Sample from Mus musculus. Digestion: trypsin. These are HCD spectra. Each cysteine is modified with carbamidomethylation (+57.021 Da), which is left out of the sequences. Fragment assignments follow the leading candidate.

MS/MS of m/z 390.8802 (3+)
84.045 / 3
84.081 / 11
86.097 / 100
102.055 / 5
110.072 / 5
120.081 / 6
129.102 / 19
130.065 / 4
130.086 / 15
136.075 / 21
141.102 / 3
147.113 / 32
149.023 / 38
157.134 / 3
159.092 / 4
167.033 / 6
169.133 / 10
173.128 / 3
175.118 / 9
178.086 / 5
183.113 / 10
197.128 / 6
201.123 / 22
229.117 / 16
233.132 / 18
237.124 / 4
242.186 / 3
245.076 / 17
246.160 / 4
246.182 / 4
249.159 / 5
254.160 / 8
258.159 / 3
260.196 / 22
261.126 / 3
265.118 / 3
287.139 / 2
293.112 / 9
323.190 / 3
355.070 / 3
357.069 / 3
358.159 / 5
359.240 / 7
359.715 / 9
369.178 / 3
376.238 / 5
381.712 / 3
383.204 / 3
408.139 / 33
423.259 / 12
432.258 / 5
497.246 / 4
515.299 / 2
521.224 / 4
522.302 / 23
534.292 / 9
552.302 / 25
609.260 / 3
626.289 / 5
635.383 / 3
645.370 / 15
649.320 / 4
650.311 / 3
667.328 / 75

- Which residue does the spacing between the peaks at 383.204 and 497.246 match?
  The spacing comes out at 114.042. That corresponds to asparagine (N), residue mass 114.043.

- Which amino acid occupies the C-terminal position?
  K, lysine.

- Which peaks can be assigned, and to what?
  147.113: y1
246.182: y2
432.258: y3
254.160: b2
383.204: b3
497.246: b4
626.289: b5
129.102: y1-18
130.086: y1-17
609.260: b5-17
84.045: imm E-18
84.081: imm K-17
86.097: imm L/I
102.055: imm E
159.092: imm W

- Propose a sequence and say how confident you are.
  RPENELWVK
Confidence: high, 99%

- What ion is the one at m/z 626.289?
  Ion: b5. m/z: 626.289. Corresponds to the first 5 residues (RPENE), charge 1+.

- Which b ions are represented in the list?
  b2, b3, b4 and b5.

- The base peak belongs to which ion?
  Identity of m/z 86.097: imm L/I - the immonium ion of leucine or isoleucine.